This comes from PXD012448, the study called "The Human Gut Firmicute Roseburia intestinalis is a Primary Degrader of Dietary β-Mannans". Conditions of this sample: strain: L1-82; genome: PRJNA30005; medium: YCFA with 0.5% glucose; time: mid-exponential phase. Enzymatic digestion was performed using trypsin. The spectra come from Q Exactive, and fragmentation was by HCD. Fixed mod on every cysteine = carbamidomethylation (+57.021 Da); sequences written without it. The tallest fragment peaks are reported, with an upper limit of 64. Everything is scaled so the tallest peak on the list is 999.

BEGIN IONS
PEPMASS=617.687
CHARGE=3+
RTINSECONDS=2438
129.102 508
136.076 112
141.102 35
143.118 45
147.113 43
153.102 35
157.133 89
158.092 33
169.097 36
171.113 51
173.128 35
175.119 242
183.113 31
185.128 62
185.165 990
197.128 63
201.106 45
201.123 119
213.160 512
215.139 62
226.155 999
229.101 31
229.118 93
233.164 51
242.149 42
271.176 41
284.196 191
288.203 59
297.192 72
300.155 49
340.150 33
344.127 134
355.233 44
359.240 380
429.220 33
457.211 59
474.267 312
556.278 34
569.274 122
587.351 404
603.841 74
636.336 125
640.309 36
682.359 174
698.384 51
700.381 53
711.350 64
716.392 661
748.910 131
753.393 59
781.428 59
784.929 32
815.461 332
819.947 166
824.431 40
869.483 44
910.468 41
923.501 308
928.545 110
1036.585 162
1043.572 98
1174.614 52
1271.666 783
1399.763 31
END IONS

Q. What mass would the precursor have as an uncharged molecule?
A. First m/z − 1.00728, then × 3: 1850.039 Da.

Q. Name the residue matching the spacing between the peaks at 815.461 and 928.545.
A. Gap: 113.084 | Match: leucine or isoleucine (L/I) | Residue mass: 113.084

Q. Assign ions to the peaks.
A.
m/z 175.119: y1 +R
m/z 288.203: y2 +I
m/z 359.240: y3 +A
m/z 474.267: y4 +D
m/z 587.351: y5 +I
m/z 716.392: y6 +E
m/z 815.461: y7 +V
m/z 928.545: y8 +I
m/z 1043.572: y9 +D
m/z 1174.614: y10 +M
m/z 1271.666: y11 +P
m/z 636.336: y11^2
m/z 1399.763: y12 +K
m/z 700.381: y12^2
m/z 748.910: y13^2 +P
m/z 819.947: y15^2 +AA
m/z 869.483: y16^2 +V
m/z 213.160: b2 +IV
m/z 284.196: b3 +A
m/z 355.233: b4 +A
m/z 923.501: b9
m/z 1036.585: b10 +I
m/z 158.092: y1-NH3
m/z 271.176: y2-NH3
m/z 698.384: y6-H2O
m/z 185.165: a2
m/z 141.102: AP-CO internal
m/z 143.118: VA-CO internal
m/z 157.133: AI-CO internal
m/z 169.097: AP internal
m/z 171.113: VA internal
m/z 185.128: AI internal
m/z 201.106: PM-CO internal
m/z 201.123: DI-CO internal
m/z 226.155: PK internal
m/z 229.101: PM internal
m/z 229.118: DI internal
m/z 242.149: VAA internal
m/z 297.192: APK internal
m/z 300.155: IDA internal
m/z 344.127: PMD internal
m/z 457.211: PMDI internal
m/z 556.278: PMDIV internal
m/z 569.274: PKPMD internal
m/z 682.359: PKPMDI internal

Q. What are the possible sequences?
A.
  IVAAPKPMDIVEIDAIR | 99%

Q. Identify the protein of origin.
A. Carbamate kinase (ROSINTL182_08148, C7GDZ6), residues 169 to 185; it is shared, with other genes numbering 1.

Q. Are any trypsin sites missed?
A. None.